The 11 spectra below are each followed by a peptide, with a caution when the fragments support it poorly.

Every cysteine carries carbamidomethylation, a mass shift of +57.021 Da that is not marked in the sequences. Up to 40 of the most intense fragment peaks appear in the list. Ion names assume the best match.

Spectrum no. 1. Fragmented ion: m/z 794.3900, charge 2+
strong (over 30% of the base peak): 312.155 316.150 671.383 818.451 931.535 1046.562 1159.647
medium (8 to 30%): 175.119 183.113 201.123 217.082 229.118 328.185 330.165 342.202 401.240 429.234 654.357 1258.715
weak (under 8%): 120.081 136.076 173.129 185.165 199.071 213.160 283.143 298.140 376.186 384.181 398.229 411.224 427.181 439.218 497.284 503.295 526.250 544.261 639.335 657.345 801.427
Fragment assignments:
- y12++, 639.335
- y2-NH3, 201.123
- a2, 283.143
- immonium F, 120.081
- immonium Y, 136.076
ID: YFTDTLAAVMEQAK 0.60
Measured neutral mass: 1586.765 Da

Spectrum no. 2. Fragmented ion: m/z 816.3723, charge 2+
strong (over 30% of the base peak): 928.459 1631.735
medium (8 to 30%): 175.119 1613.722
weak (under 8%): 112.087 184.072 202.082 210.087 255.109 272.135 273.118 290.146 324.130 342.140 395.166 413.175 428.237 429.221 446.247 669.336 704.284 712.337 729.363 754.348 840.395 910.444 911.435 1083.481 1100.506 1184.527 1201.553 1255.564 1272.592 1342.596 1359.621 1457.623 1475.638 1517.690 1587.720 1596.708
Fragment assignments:
- y1 +R, 175.119
- y2 +D, 290.146
- y3 +R, 446.247
- y6 +PAD, 729.363
- y9 +AGA, 928.459
- y11 +GD, 1100.506
- y12 +T, 1201.553
- y13 +A, 1272.592
- y14 +S, 1359.621
- y16 +SA, 1517.690
- b3 +GGS, 202.082
- b4 +A, 273.118
- b9, 704.284
- b16, 1342.596
- b17 +D, 1457.623
- y2-H2O, 272.135
- y3-H2O, 428.237
- y3-NH3, 429.221
- y6-NH3, 712.337
- y8-NH3, 840.395
- y9-H2O, 910.444
- y9-NH3, 911.435
- y11-NH3, 1083.481
- y12-NH3, 1184.527
- y13-NH3, 1255.564
- b3-H2O, 184.072
- b4-H2O, 255.109
- b5-H2O, 342.140
- b6-H2O, 413.175
- prec, 1631.735
- immonium R-NH3, 112.087
ID: GGSASATGDAGAPADRDR 0.99
Precursor mass error: +0.3 ppm
Matched intensity: 90%
Measured neutral mass: 1630.730 Da

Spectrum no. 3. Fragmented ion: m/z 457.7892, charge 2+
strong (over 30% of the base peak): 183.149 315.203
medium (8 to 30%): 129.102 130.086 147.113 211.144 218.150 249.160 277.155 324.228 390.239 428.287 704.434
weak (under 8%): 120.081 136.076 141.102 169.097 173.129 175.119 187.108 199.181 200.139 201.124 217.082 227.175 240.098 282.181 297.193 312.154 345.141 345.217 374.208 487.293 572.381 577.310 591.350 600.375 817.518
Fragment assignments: no assignments
ID: unassigned
Measured neutral mass: 913.564 Da

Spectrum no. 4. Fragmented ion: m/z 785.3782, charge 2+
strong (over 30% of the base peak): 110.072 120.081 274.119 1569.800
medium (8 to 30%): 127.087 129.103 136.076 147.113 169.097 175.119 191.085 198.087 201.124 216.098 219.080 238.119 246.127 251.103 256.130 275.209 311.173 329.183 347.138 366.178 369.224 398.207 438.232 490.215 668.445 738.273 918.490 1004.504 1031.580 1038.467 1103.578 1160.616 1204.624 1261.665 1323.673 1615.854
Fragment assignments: no assignments
ID: no peptide assigned
Measured neutral mass: 1568.742 Da

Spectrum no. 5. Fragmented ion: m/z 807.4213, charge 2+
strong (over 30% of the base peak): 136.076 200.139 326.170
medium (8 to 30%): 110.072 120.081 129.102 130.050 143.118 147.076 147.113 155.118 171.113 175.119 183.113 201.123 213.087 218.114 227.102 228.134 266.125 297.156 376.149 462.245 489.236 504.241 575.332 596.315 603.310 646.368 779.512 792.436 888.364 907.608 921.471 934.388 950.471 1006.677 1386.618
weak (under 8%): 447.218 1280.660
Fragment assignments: no assignments
ID: no reliable match
Measured neutral mass: 1612.828 Da

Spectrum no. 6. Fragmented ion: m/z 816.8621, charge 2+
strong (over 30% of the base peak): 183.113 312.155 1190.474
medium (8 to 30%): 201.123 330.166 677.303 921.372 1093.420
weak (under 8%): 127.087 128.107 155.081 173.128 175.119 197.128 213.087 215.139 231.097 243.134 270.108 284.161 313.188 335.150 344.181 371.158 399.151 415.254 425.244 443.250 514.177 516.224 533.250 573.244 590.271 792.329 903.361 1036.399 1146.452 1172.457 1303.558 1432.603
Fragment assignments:
- y1 +R, 175.119
- y2 +C, 335.150
- y4 +PT, 533.250
- y5 +G, 590.271
- y6 +S, 677.303
- y7 +D, 792.329
- y8 +E, 921.372
- y9 +D, 1036.399
- y10 +G, 1093.420
- y11 +P, 1190.474
- y12 +L, 1303.558
- y13 +E, 1432.603
- b2 +VT, 201.123
- b3 +E, 330.166
- b4 +L, 443.250
- y4-NH3, 516.224
- y5-NH3, 573.244
- y8-H2O, 903.361
- y11-H2O, 1172.457
- b2-H2O, 183.113
- b3-H2O, 312.155
- a2, 173.128
- a4, 415.254
- internal PG-CO, 127.087
- internal PG, 155.081
- internal TE-H2O, 213.087
- internal EL-CO, 215.139
- internal TE, 231.097
- internal EL, 243.134
- internal PGD, 270.108
- internal TEL, 344.181
- internal PGDE, 399.151
- internal PGDED, 514.177
ID: VTELPGDEDSGPTCR 0.60; else ISELPGDEDSGPTCR 0.40
Measured neutral mass: 1631.710 Da

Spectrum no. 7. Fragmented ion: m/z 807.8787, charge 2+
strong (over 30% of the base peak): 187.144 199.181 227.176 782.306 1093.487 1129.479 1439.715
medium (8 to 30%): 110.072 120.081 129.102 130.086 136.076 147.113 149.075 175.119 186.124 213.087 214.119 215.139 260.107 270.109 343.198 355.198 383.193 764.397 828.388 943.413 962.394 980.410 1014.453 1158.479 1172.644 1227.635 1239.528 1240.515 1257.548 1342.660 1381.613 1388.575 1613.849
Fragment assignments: no assignments
ID: not identified
Measured neutral mass: 1613.743 Da

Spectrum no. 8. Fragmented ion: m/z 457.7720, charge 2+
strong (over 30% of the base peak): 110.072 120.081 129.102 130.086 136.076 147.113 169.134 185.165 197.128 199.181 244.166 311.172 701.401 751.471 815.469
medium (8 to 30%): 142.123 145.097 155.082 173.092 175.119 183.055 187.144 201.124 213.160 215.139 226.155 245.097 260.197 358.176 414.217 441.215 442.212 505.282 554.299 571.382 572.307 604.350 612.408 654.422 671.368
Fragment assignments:
- y1 +K, 147.113
- y2 +P, 244.166
- y5 +LTL, 571.382
- y7 +PM[Oxidation], 815.469
- b2 +VP, 197.128
- y1-H2O, 129.102
- y1-NH3, 130.086
- y2-H2O, 226.155
- y6-CH4SO, 654.422
- y7-CH4SO, 751.471
- a2, 169.134
- internal PM[Oxidation]L, 358.176
- internal PM[Oxidation]LTL, 572.307
ID: VPM[Oxidation]LTLPK 0.90
Precursor mass error: -1.3 ppm
Matched intensity: 42%
Measured neutral mass: 913.529 Da

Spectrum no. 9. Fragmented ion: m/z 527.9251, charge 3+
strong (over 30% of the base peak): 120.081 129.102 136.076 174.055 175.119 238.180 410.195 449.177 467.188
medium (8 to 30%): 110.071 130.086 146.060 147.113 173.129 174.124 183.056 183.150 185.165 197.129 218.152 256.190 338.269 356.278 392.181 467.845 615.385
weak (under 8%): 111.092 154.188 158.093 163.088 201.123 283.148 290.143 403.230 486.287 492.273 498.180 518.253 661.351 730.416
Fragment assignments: no assignments
ID: none found
Measured neutral mass: 1580.753 Da

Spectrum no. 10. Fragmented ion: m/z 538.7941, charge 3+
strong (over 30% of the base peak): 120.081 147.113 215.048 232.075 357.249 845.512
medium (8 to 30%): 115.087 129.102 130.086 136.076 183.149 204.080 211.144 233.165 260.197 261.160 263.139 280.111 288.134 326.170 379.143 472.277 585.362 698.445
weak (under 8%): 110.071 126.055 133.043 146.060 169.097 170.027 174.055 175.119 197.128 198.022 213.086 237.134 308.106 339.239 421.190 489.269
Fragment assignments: no assignments
ID: no reliable match
Measured neutral mass: 1613.360 Da

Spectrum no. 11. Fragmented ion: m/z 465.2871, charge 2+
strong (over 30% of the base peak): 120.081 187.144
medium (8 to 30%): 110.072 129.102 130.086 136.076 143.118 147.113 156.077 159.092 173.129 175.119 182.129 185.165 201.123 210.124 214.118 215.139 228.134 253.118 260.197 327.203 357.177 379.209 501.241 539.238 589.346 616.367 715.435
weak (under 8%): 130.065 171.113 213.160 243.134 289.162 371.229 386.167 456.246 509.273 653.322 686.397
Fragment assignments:
- y1 +K, 147.113
- y2 +L, 260.197
- y5 +LNE, 616.367
- y6 +V, 715.435
- b2 +TL, 215.139
- y1-H2O, 129.102
- y1-NH3, 130.086
- y3-H2O, 371.229
- a2, 187.144
- internal VLN, 327.203
- internal LNE, 357.177
- internal VLNE, 456.246
ID: TLVLNELK 0.75
Measured neutral mass: 928.560 Da

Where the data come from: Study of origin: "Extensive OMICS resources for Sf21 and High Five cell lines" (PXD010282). Species listed for the study: Spodoptera frugiperda and Trichoplusia ni. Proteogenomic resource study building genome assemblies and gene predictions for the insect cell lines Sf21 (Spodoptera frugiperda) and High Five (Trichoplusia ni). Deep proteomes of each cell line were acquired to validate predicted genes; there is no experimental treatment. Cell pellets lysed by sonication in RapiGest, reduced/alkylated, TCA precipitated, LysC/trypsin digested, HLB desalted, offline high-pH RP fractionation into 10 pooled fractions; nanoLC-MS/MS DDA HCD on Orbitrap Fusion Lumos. Peptides were produced with trypsin as the protease. The software merged each recognised isotope cluster into one peak at charge 1.